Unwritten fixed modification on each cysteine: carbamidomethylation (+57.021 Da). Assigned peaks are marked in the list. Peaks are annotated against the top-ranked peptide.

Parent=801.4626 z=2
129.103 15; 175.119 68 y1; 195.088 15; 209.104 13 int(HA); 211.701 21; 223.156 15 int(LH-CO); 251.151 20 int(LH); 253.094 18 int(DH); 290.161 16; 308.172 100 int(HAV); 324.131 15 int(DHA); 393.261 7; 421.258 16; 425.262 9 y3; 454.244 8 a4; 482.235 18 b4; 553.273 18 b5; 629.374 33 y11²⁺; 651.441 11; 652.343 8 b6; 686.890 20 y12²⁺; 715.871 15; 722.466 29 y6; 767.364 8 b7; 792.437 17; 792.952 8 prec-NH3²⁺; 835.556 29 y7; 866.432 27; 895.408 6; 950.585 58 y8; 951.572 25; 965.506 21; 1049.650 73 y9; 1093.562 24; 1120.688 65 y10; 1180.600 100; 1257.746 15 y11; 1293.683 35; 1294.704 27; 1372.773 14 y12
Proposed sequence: TKDHAVDIALLHLR (0.99)
Elemental formula: C71H120N22O20 | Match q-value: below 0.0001 | Species: Brucella abortus

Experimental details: organism=Brucella abortus. Sample details: strain: 104-M; material: cells. enzyme=trypsin. Measured on Q Exactive.